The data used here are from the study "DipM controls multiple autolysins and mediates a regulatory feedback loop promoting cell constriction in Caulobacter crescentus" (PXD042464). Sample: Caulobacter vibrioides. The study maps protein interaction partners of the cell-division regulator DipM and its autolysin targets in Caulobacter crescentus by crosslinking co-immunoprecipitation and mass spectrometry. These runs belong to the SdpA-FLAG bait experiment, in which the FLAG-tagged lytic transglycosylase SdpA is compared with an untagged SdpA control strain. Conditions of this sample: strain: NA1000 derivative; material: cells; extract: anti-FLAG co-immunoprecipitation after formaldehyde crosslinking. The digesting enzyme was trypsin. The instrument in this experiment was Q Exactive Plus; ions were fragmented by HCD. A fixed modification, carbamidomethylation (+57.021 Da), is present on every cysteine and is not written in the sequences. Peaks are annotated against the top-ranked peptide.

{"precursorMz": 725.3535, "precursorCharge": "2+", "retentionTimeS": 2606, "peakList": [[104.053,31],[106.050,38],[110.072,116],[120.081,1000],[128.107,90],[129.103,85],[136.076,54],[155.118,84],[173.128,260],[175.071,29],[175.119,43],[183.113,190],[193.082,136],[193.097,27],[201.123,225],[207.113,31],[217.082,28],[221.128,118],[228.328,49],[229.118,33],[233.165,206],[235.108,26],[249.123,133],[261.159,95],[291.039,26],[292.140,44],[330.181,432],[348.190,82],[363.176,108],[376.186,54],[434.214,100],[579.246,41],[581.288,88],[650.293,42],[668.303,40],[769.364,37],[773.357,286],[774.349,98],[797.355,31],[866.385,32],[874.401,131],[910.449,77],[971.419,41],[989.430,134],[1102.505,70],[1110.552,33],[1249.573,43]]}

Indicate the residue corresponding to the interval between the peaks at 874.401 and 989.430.
Between the peaks lies a gap of 115.029, matching aspartate (D), for which the residue mass is 115.027.

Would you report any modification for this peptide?
No reportable modification.

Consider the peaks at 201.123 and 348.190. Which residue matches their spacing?
Delta = 147.067; match: phenylalanine (F) (residue mass 147.068).

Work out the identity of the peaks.
106.050 [y1], 110.072 [immonium H], 120.081 [immonium F], 173.128 [a2], 175.071 [y2-H2O], 183.113 [b2-H2O], 193.082 [y2], 201.123 [b2], 207.113 [int(FS-CO)], 217.082 [int(DT)], 221.128 [int(TF-CO)], 229.118 [int(LD)], 233.165 [int(FL-CO)], 235.108 [int(FS)], 249.123 [int(TF)], 261.159 [int(FL)], 292.140 [int(PGH)], 330.181 [b3-H2O], 348.190 [b3], 363.176 [int(PGHA)], 376.186 [int(FLD)], 434.214 [int(PGHAA)], 773.357 [y8], 874.401 [y9], 971.419 [y10-H2O], 989.430 [y10], 1102.505 [y11], 1110.552 [b11], 1249.573 [y12]

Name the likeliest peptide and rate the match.
VTFLDTPGHAAFSS (near certain, 99%)

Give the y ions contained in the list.
y1, y2, y8, y9, y10, y11 and y12.

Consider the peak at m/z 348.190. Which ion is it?
Assignment for m/z 348.190: b3, i.e. the first 3 residues (VTF), charge 1+.